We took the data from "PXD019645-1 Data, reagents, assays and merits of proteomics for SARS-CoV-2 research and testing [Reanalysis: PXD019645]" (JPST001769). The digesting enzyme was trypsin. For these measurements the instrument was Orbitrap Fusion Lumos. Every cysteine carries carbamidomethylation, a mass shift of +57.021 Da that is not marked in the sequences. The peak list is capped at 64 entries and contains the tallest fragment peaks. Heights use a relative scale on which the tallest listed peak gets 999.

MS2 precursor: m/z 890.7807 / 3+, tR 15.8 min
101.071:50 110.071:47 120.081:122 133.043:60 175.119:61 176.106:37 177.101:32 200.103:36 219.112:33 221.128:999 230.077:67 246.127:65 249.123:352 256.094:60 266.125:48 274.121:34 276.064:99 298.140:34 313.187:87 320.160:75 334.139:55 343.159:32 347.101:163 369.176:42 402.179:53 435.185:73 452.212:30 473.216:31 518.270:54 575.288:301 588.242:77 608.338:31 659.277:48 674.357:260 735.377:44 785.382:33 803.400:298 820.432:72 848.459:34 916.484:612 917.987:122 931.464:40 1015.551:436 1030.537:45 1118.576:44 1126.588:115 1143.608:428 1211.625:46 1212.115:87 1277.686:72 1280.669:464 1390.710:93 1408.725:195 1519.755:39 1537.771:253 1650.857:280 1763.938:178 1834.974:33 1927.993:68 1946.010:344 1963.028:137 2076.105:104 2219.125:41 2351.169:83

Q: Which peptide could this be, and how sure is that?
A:
1. TFADCIQALLEQHQVLEVGGNTAR	99%

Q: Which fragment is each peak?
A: 101.071 [Q immonium]; 110.071 [H immonium]; 120.081 [F immonium]; 133.043 [C(cam) immonium]; 175.119 [y1]; 200.103 [QA internal]; 219.112 [FA internal]; 221.128 [a2]; 246.127 [CI-CO internal]; 249.123 [b2]; 266.125 [QH internal]; 274.121 [CI internal]; 276.064 [DC internal]; 313.187 [IQA internal]; 320.160 [b3]; 334.139 [FAD internal]; 343.159 [EVGG internal]; 347.101 [ADC internal]; 402.179 [CIQ internal]; 435.185 [b4]; 473.216 [CIQA internal]; 518.270 [y5]; 575.288 [y6]; 674.357 [y7]; 785.382 [y8-H2O]; 803.400 [y8]; 916.484 [y9]; 917.987 [y17 2+]; 1015.551 [y10]; 1118.576 [y20 2+]; 1126.588 [y11-NH3]; 1143.608 [y11]; 1280.669 [y12]; 1390.710 [y13-H2O]; 1408.725 [y13]; 1519.755 [y14-H2O]; 1537.771 [y14]; 1650.857 [y15]; 1763.938 [y16]; 1834.974 [y17]; 1946.010 [y18-NH3]; 1963.028 [y18]; 2076.105 [y19]; 2219.125 [y20-NH3]; 2351.169 [y21]

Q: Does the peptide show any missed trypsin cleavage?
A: Zero.

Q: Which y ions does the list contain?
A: y1, y5, y6, y7, y8, y9, y10, y11, y12, y13, y14, y15, y16, y17, y18, y19, y20 and y21.

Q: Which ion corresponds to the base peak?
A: Peak m/z 221.128 -> a2: the first 2 residues (TF), charge 1+, minus CO.